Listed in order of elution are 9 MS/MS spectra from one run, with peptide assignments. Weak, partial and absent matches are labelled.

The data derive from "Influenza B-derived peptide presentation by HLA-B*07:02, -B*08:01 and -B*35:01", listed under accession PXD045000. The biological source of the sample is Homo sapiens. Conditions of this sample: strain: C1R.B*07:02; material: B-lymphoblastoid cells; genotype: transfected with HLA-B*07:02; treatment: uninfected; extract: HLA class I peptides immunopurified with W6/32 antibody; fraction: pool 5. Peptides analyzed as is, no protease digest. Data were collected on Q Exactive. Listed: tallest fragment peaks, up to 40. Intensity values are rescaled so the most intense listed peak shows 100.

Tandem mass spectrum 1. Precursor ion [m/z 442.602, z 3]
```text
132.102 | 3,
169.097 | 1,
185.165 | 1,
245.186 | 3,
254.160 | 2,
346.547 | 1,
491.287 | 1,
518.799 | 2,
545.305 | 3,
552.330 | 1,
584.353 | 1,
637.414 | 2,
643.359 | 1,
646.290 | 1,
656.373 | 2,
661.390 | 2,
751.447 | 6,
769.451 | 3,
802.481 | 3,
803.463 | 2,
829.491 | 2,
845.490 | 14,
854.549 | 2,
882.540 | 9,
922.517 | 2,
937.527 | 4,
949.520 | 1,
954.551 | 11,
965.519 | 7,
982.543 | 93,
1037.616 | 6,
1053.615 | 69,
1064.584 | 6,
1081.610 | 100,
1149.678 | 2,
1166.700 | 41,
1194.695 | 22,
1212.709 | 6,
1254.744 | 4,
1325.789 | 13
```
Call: APRNIHRHVIL (prob. 99%)
Calculated mass: 1324.7840 Da; From protein: Ribosome quality control complex subunit TCF25 (TCF25, Q9BQ70); Precursor neutral mass: 1324.784 Da
Labelled peaks:
132.102: y1
245.186: y2
637.414: y5
1254.744: y10
169.097: b2
552.330: b5
845.490: b7
982.543: b8
1081.610: b9
1194.695: b10
965.519: b8-NH3
1064.584: b9-NH3
954.551: a8
1053.615: a9
1166.700: a10
1325.789: precursor
254.160: int. PR

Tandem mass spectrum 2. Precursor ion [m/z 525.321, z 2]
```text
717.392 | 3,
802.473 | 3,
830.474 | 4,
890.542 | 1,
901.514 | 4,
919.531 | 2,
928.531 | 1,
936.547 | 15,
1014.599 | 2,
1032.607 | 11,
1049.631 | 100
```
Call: HVRRNALAL (prob. 60%); or something unlisted (prob. 40%)
Precursor neutral mass: 1048.627 Da
Labelled peaks:
717.392: b6-NH3
830.474: b7-NH3
901.514: b8-NH3
1049.631: precursor

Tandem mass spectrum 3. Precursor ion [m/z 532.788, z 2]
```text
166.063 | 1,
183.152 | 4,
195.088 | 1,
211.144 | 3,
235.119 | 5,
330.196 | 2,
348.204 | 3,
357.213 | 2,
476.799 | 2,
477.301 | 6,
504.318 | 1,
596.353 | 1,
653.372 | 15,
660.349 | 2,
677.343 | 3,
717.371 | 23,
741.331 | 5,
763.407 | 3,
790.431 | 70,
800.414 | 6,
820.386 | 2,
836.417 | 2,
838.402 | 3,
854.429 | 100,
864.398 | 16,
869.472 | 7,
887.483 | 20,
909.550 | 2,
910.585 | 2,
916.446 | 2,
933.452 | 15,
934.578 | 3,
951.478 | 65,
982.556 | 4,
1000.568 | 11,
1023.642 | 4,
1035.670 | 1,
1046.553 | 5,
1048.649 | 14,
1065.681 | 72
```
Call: IPHGM[Oxidation]RPQL (prob. 99%)
Calculated mass: 1063.5597 Da; From protein: Small G protein signaling modulator 3 (SGSM3, Q96HU1); Precursor neutral mass: 1063.561 Da
Labelled peaks:
357.213: y3
660.349: y5
717.371: y6
854.429: y7
951.478: y8
211.144: b2
348.204: b3
596.353: y5-CH4SO
653.372: y6-CH4SO
790.431: y7-CH4SO
887.483: y8-CH4SO
330.196: b3-H2O
869.472: b8-CH4SO
916.446: b8-NH3
195.088: int. HG
235.119: int. PH

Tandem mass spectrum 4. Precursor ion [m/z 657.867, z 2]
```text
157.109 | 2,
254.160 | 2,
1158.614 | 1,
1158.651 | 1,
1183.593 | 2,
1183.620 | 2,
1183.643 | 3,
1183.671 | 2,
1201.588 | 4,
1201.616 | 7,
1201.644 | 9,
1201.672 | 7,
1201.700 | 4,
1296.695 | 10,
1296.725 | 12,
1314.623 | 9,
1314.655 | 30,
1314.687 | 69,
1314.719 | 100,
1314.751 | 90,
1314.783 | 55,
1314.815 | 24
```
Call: RPHPLRPEAEL (prob. 85%); or something unlisted (prob. 15%)
Calculated mass: 1313.7204 Da; From protein: BTB/POZ domain-containing protein KCTD17 (KCTD17, Q8N5Z5); Precursor neutral mass: 1313.719 Da
Labelled peaks:
1158.614: y10
254.160: b2
1183.643: b10
1314.719: precursor

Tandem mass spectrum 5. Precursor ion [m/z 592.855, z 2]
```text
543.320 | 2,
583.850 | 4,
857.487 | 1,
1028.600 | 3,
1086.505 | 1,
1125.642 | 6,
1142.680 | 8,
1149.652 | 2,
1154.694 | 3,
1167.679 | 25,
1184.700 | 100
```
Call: RPFSGRRLPV (prob. 60%); or something unlisted (prob. 40%)
Precursor neutral mass: 1183.695 Da
Labelled peaks:
1028.600: y9
857.487: b7
583.850: precursor-H2O++
1184.700: precursor

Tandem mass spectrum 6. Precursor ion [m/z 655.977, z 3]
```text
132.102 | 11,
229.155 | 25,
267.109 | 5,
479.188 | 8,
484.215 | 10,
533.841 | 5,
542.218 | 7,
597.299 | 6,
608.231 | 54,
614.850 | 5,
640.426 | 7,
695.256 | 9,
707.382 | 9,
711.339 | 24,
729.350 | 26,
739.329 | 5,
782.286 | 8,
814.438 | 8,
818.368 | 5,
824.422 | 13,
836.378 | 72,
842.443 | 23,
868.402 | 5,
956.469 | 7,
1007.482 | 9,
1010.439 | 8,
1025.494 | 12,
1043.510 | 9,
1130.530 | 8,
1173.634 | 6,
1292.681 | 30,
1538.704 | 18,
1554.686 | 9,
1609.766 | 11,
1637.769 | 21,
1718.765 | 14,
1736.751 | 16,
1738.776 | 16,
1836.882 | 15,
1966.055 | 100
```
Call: EDTRLNINSSPDEHEPL (prob. 99%)
Calculated mass: 1964.9076 Da; From protein: Bone morphogenetic protein receptor type-2 (BMPR2, Q13873); Precursor neutral mass: 1964.909 Da
Labelled peaks:
132.102: y1
229.155: y2
739.329: y6
836.378: y7
1010.439: y9
1836.882: y16
729.350: b6
842.443: b7
956.469: b8
1043.510: b9
1130.530: b10
818.368: y7-H2O
484.215: b4-H2O
597.299: b5-H2O
711.339: b6-H2O
824.422: b7-H2O
1025.494: b9-H2O
814.438: a7
267.109: int. EH
479.188: int. PDEH
608.231: int. PDEHE

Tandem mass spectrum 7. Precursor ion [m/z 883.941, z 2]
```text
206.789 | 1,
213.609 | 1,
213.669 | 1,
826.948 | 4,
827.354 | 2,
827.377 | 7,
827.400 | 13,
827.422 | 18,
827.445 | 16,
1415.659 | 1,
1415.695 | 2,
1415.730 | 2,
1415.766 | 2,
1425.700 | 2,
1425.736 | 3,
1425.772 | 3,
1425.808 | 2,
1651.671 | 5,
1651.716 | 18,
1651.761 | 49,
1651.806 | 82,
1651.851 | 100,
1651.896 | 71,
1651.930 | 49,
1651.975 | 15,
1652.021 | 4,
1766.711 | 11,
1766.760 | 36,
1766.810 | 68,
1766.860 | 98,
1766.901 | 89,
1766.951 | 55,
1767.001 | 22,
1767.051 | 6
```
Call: DPEREVTFLEASRFA (prob. 60%); or something unlisted (prob. 40%)
Precursor neutral mass: 1765.867 Da
Labelled peaks:
1425.736: y12
1651.851: y14
827.400: b7
1766.860: precursor

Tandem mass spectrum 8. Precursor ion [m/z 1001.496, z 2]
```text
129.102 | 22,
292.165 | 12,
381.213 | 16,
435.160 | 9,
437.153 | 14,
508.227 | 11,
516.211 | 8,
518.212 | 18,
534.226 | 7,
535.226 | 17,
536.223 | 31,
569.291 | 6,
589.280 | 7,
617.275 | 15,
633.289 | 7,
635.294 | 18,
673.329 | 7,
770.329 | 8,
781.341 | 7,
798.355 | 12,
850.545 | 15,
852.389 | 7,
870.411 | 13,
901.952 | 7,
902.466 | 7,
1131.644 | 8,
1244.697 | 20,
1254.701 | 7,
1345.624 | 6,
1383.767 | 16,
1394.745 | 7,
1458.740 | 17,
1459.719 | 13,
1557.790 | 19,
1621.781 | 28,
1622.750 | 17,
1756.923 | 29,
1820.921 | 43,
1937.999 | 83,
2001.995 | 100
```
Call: DEM[Oxidation]NIEIIRNTLYKAY (prob. 90%)
Calculated mass: 2000.9877 Da; From protein: V-type proton ATPase subunit d 1 (ATP6V0D1, P61421); Precursor neutral mass: 2000.977 Da
Labelled peaks:
381.213: y3
1254.701: y10
1383.767: y11
1345.624: b11
673.329: b11++
1458.740: b12
1621.781: b13
1820.921: b15
1557.790: b13-CH4SO
1756.923: b15-CH4SO
901.952: b15-H2O++
902.466: b15-NH3++
2001.995: precursor

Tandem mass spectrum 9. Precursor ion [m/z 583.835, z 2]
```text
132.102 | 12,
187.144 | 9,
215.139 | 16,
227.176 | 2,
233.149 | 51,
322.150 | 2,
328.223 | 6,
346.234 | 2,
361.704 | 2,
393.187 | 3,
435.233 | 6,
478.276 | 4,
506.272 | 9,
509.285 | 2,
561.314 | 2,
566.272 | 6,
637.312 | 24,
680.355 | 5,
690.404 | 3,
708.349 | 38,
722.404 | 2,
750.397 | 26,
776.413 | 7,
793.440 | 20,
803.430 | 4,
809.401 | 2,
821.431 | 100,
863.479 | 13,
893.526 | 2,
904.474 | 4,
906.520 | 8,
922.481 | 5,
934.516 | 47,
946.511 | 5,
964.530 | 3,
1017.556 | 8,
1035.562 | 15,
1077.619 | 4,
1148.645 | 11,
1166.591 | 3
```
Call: APSHLMALLTL (prob. 99%)
Calculated mass: 1165.6529 Da; From protein: Actin-related protein 10 (ACTR10, Q9NZ32); Precursor neutral mass: 1165.655 Da
Labelled peaks:
132.102: y1
233.149: y2
346.234: y3
393.187: b4
506.272: b5
637.312: b6
708.349: b7
821.431: b8
934.516: b9
1035.562: b10
215.139: y2-H2O
328.223: y3-H2O
893.526: y8-H2O
1077.619: y10-H2O
803.430: b8-H2O
1017.556: b10-H2O
509.285: b10-H2O++
478.276: a5
680.355: a7
793.440: a8
906.520: a9
227.176: int. LL
322.150: int. PSH
435.233: int. PSHL
566.272: int. PSHLM